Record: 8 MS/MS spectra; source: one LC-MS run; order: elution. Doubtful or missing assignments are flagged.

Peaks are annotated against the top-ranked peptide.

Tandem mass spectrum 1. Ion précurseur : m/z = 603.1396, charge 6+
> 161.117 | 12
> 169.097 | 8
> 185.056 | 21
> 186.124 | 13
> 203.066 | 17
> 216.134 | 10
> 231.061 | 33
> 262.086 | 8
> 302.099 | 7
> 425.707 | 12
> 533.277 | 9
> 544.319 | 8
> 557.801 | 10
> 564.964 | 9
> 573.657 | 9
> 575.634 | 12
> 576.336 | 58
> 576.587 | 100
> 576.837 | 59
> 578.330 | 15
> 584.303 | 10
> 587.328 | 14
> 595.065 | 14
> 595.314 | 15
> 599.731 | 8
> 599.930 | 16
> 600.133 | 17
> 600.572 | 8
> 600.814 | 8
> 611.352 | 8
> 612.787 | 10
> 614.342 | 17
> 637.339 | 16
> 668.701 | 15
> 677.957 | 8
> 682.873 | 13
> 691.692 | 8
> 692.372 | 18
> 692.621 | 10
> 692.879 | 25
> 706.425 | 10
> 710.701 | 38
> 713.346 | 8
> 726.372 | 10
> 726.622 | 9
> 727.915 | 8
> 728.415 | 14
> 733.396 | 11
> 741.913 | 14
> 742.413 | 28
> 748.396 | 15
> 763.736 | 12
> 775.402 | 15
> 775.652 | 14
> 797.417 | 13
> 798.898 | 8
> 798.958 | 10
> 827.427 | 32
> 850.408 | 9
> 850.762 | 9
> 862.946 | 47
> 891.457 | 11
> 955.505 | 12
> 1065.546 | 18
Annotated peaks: 203.07 (a2), 216.13 (y2-H2O), 231.06 (b2), 302.10 (b3), 425.71 (b8++), 544.32 (y5), 557.80 (y10++), 575.63 (y16+++), 600.13 (precursor-H2O^6), 612.79 (b11++), 614.34 (y11++), 637.34 (y17+++), 682.87 (y12++), 691.69 (y18+++), 710.70 (y19+++), 713.35 (b7), 733.40 (y13++), 748.40 (y20+++), 797.42 (y21+++), 827.43 (y15++), 850.41 (b8), 850.76 (y22+++), 862.95 (y16++), 955.51 (y17++), 1065.55 (y19++)
Shortlist:
  DDASKPVHLTC[Carbamidomethyl]FIGYK[Carbamidomethyl]AGMTHIVREADRPGSK, 0.70
  anything else, 0.30

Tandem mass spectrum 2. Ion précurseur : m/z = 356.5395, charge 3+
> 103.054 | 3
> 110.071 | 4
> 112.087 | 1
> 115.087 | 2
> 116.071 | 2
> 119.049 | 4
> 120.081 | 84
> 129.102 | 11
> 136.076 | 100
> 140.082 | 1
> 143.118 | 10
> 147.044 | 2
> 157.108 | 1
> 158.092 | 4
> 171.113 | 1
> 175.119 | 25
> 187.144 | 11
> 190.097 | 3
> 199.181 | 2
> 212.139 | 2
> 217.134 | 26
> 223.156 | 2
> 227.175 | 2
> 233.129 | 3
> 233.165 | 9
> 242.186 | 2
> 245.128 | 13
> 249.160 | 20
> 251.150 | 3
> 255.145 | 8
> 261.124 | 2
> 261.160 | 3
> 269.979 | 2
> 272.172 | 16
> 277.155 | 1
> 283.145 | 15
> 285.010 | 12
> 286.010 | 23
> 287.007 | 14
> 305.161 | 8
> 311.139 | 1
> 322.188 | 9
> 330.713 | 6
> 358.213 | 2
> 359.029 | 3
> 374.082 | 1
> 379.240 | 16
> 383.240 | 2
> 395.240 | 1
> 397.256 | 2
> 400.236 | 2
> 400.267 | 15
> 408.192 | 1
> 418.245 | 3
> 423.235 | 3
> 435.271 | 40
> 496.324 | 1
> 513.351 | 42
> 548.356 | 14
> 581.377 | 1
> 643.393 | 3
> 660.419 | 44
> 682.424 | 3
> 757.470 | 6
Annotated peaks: 112.09 (immonium R-NH3), 120.08 (immonium F), 136.08 (immonium Y), 157.11 (y1-H2O), 158.09 (y1-NH3), 175.12 (y1), 217.13 (PF-CO internal), 233.13 (YP-CO internal), 233.17 (FL-CO internal), 242.19 (LK internal), 245.13 (PF internal), 255.15 (y2-NH3), 261.12 (YP internal), 261.16 (FL internal), 272.17 (y2), 283.15 (a2), 311.14 (b2), 330.71 (y5++), 358.21 (PFL internal), 379.24 (y6++), 383.24 (y3-NH3), 400.27 (y3), 408.19 (b3), 496.32 (y4-NH3), 513.35 (y4), 643.39 (y5-NH3), 660.42 (y5), 757.47 (y6)
Shortlist:
  FYPFLKPR, 0.99
Theoretical neutral mass: 1066.5964 Da; Share of listed intensity explained: 67%; Cleavages seen: 6 of 7; Protein: AT14148p (Sccpdh1, Q9VN86); Protein's organism: Drosophila melanogaster; Order not shown by the fragments: F1-Y2

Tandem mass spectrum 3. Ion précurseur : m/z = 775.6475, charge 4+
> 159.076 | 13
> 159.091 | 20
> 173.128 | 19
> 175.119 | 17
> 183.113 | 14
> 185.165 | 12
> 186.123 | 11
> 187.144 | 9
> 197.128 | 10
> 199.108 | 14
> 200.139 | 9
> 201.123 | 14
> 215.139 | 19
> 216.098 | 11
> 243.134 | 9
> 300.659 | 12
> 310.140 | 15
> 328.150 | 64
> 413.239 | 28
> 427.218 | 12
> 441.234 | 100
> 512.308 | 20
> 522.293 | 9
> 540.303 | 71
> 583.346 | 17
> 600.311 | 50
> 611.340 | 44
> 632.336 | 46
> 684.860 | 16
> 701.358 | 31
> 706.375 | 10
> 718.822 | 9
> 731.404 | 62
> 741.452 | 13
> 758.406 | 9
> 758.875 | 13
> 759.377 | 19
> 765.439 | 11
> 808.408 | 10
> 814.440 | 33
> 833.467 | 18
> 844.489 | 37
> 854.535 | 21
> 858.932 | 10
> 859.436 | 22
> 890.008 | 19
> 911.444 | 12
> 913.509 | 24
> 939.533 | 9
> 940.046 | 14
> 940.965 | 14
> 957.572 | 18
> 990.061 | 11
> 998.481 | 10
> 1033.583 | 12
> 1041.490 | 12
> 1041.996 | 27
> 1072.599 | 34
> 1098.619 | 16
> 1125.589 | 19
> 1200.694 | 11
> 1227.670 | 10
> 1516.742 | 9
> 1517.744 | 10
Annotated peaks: 175.12 (y1), 215.14 (a2), 243.13 (b2), 300.66 (y5++), 310.14 (TPE-H2O internal), 328.15 (TPE internal), 441.23 (LTPE internal), 600.31 (y5), 701.36 (y6), 741.45 (b7), 758.88 (y13++), 759.38 (y13++ isotope), 808.41 (y14++), 814.44 (y7), 854.54 (b8), 858.93 (y15++), 859.44 (y15++ isotope), 913.51 (y8), 1041.49 (y18++), 1042.00 (y18++ isotope), 1098.62 (y10), 1227.67 (y11), 1516.74 (y13), 1517.74 (y13 isotope)
Shortlist:
  LEKGIVTLYSDYTVC[Carbamidomethyl]EEGKVLTPEQAR via the M+1 peak, 0.99
Theoretical neutral mass: 3097.5642 Da; Share of listed intensity explained: 43%; Cleavages seen: 14 of 26; Protein: Ribosome assembly factor mrt4 (RpLP0-like, Q7K1Q7); Protein's organism: Drosophila melanogaster; Order not shown by the fragments: L1-E2, K3-T7, S10-Y12, C15-E16, G18-K19, P23-A26

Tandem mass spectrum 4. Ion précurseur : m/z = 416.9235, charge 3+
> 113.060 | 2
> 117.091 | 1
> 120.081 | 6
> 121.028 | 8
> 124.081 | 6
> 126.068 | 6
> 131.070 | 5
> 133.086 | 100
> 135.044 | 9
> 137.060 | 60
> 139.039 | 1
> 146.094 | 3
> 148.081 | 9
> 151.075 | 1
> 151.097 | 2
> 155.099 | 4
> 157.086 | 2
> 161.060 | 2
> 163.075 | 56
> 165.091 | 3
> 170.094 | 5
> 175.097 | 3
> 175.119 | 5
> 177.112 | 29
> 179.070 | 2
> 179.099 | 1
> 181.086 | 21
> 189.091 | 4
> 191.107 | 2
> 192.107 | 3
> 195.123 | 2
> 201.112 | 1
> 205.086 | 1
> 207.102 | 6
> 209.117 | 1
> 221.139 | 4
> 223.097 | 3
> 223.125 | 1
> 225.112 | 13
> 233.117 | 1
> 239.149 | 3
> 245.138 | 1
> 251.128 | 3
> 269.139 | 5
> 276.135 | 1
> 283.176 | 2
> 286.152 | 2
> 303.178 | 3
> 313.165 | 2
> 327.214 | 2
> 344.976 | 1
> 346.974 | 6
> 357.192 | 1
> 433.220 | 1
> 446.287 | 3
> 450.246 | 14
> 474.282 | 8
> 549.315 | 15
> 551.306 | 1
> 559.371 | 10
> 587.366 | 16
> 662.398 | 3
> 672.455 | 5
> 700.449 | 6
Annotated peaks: 120.08 (immonium F), 175.12 (y1), 286.15 (y2-NH3), 303.18 (y2), 327.21 (b2), 433.22 (y3-NH3), 446.29 (a3), 450.25 (y3), 474.28 (b3), 549.32 (y4), 559.37 (a4), 587.37 (b4), 662.40 (y5), 672.46 (a5), 700.45 (b5)
Shortlist:
  [Carbamidomethyl]-RLFLIVFQR, 0.45
  anything else, 0.55

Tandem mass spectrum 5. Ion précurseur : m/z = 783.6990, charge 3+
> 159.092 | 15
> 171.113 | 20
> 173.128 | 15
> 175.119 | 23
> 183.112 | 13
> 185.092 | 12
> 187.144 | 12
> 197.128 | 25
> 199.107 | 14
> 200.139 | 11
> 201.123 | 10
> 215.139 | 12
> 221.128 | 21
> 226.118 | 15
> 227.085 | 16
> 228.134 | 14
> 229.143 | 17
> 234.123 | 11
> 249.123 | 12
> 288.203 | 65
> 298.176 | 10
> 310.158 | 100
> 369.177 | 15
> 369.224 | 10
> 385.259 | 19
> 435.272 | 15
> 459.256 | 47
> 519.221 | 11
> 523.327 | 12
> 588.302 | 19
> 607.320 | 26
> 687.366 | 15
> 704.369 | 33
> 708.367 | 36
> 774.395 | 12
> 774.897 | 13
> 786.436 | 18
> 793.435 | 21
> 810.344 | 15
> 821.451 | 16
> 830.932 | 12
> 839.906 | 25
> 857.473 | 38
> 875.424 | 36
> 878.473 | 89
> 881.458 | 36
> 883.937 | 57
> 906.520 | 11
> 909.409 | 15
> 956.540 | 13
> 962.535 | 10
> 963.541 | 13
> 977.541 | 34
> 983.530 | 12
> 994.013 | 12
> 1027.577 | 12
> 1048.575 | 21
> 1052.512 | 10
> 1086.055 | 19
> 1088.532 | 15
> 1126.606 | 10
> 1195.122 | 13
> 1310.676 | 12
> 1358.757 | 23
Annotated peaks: 175.12 (y1), 228.13 (AVG internal), 234.12 (a2), 435.27 (y3), 519.22 (b4), 607.32 (y5), 708.37 (y6), 810.34 (b6), 821.45 (y7), 878.47 (y8), 909.41 (b7), 977.54 (y9), 1048.58 (y10)
Shortlist:
  NFQEYQVC[Carbamidomethyl]C[Carbamidomethyl]AAVGLTGDIFR via the M+1 peak, 0.99
Theoretical neutral mass: 2347.0725 Da; Share of listed intensity explained: 24%; Cleavages seen: 11 of 19; Protein: Importin subunit beta (Fs(2)Ket, O18388); Protein's organism: Drosophila melanogaster; Order not shown by the fragments: N1-E4, Y5-Q6, C8-A10, G16-D17, I18-F19

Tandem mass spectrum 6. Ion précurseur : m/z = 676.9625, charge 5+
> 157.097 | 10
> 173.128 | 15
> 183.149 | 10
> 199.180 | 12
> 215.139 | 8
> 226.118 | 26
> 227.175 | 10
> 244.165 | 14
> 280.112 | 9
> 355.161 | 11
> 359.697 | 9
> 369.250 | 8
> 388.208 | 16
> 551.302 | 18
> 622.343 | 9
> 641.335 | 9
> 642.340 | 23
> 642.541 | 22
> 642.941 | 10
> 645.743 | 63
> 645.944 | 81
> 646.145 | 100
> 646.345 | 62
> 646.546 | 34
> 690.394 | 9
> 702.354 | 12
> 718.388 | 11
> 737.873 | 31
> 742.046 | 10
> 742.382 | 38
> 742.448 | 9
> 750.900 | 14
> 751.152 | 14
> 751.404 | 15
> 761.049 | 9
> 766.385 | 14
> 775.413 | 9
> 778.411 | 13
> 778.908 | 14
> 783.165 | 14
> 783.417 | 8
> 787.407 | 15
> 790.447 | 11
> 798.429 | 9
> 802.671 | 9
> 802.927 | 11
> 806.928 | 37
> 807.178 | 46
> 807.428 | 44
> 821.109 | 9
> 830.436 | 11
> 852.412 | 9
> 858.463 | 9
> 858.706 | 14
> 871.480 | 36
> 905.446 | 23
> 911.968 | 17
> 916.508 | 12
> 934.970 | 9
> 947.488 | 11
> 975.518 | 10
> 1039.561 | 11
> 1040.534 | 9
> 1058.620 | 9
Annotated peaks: no ion series assigned
Shortlist: unassigned

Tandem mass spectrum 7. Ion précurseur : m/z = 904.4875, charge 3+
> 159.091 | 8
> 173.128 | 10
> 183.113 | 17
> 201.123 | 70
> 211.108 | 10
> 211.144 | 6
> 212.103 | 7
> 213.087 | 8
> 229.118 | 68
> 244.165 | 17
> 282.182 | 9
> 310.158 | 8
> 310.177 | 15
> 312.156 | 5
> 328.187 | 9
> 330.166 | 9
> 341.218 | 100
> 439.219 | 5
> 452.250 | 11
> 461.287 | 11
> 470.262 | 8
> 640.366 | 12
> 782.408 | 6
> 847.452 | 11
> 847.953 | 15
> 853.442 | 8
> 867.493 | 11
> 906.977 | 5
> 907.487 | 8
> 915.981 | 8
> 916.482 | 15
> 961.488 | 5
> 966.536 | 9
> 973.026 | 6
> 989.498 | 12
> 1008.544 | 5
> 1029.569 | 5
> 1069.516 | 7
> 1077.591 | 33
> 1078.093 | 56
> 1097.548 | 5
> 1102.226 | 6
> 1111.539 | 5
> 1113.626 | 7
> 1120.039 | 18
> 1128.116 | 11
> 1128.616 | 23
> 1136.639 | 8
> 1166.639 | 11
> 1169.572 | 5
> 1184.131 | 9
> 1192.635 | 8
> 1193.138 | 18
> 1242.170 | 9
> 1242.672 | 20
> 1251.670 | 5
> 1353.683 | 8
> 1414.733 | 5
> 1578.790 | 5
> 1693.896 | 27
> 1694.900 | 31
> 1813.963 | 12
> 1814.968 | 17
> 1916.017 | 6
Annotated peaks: 201.12 (a2), 211.11 (b2-H2O), 211.14 (PL internal), 229.12 (b2), 244.17 (y2), 310.18 (b3-H2O), 312.16 (VET-H2O internal), 328.19 (b3), 330.17 (VET internal), 341.22 (y3), 439.22 (b4-H2O), 452.25 (y4-H2O), 461.29 (PLLH internal), 470.26 (y4), 640.37 (y6), 847.45 (y13++), 847.95 (y13++ isotope), 867.49 (y8), 906.98 (y14-H2O++), 915.98 (y14++), 916.48 (y14++ isotope), 1077.59 (y17++), 1078.09 (y17++ isotope), 1113.63 (y10), 1128.12 (y18++), 1128.62 (y18++ isotope), 1184.13 (y19-NH3++), 1192.64 (y19++), 1193.14 (y19++ isotope), 1242.17 (y20++), 1242.67 (y20++ isotope), 1693.90 (y13), 1694.90 (y13 isotope)
Shortlist:
  EVVETPLLHPEK[Biotin]FVNLGIEPPK, 0.85
  anything else, 0.15
Theoretical neutral mass: 2710.4404 Da; Share of listed intensity explained: 73%; Cleavages seen: 12 of 21; Protein: 26S proteasome regulatory subunit 7 (Rpt1, Q7KMQ0); Protein's organism: Drosophila melanogaster; Order not shown by the fragments: E1-V2, P6-L8, P10-K12, F13-V14, N15-L16, G17-I18, P21-K22

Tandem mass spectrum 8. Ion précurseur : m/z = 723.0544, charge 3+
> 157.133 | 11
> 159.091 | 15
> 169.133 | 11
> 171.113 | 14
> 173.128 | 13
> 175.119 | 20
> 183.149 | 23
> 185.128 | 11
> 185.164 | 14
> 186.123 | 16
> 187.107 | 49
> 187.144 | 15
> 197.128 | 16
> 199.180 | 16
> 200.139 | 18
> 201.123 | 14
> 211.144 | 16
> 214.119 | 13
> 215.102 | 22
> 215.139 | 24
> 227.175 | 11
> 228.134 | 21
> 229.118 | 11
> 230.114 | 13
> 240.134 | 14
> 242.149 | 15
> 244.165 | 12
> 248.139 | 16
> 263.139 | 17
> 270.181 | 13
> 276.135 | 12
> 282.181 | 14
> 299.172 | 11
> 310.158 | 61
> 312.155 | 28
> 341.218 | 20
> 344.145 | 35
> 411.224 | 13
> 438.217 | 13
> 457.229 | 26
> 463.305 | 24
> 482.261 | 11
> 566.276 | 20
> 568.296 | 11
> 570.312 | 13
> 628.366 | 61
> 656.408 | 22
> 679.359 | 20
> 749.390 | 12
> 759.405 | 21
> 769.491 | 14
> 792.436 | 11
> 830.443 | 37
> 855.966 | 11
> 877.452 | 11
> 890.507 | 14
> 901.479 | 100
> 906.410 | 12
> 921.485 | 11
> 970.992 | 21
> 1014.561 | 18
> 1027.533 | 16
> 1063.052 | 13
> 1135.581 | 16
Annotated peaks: 187.11 (a2), 200.14 (y2-H2O), 201.12 (y2-NH3), 215.10 (b2), 312.16 (PVD internal), 344.15 (b3), 411.22 (PVDV internal), 457.23 (b4), 482.26 (PVDVA internal), 568.30 (b8-H2O++), 570.31 (b5), 628.37 (y6), 759.41 (y7), 830.44 (y8), 855.97 (y14++), 901.48 (y9), 1014.56 (y10), 1135.58 (b8-H2O)
Shortlist:
  DVELLQK[Biotin]TIAAMPVDVAK, 0.85
  anything else, 0.15
Theoretical neutral mass: 2166.1428 Da; Share of listed intensity explained: 40%; Cleavages seen: 9 of 17; Protein: Hsp90 co-chaperone Cdc37 (Cdc37, Q24276); Protein's organism: Drosophila melanogaster; Order not shown by the fragments: D1-V2, Q6-T8, P13-K18

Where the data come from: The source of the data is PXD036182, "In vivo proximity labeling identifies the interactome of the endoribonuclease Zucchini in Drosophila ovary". Sample source (organism): Drosophila melanogaster. Recorded for this sample: material: ovary; genotype: transgenic Zucchini-TurboID; treatment: bait: Zucchini-TurboID; extract: streptavidin-enriched biotinylated peptides. Cleavage enzyme: trypsin. Instrument: Orbitrap Eclipse; fragmentation: HCD.